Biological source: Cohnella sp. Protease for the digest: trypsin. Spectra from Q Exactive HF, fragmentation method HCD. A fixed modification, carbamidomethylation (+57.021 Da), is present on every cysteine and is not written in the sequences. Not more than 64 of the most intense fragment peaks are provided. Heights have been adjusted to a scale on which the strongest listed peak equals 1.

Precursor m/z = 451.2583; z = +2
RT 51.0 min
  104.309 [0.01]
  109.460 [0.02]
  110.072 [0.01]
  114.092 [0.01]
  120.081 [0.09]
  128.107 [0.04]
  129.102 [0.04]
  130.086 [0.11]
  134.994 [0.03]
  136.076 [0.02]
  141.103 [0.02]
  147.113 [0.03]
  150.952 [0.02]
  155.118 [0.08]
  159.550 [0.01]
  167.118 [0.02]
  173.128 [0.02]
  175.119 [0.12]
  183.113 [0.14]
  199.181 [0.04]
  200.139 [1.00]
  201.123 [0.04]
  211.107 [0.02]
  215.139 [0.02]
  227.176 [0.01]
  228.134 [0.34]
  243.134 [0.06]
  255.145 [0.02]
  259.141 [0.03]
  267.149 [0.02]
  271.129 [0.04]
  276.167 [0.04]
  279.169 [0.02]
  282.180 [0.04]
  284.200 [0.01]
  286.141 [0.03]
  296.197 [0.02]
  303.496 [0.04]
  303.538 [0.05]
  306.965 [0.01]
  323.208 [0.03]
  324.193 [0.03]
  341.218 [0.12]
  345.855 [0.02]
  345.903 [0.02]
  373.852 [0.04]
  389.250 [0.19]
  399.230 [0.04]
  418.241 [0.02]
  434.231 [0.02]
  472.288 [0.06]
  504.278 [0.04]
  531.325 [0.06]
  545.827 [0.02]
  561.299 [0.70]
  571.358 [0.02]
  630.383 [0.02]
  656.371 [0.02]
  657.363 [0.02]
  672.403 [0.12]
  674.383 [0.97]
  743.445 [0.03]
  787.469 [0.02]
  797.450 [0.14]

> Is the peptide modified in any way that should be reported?
No, none.

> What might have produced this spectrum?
{"NLLGDLTR": 0.99}

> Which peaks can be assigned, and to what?
m/z 200.139: a2
m/z 674.383: y6
m/z 561.299: y5
m/z 228.134: b2
m/z 389.250: y3
m/z 175.119: y1
m/z 341.218: b3
m/z 504.278: y4
m/z 199.181: int(LL-CO)
m/z 276.167: y2
m/z 324.193: b3-NH3
m/z 259.141: y2-NH3
m/z 286.141: int(LGD)
m/z 323.208: b3-H2O
m/z 787.469: y7
m/z 657.363: y6-NH3
m/z 211.107: b2-NH3
m/z 656.371: y6-H2O
m/z 215.139: int(LT)
m/z 227.176: int(LL)
m/z 284.200: int(LLG)

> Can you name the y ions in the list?
y1, y2, y3, y4, y5, y6 and y7.

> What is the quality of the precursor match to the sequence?
The m/z should be 451.2587 in theory, so the error is -0.9 ppm.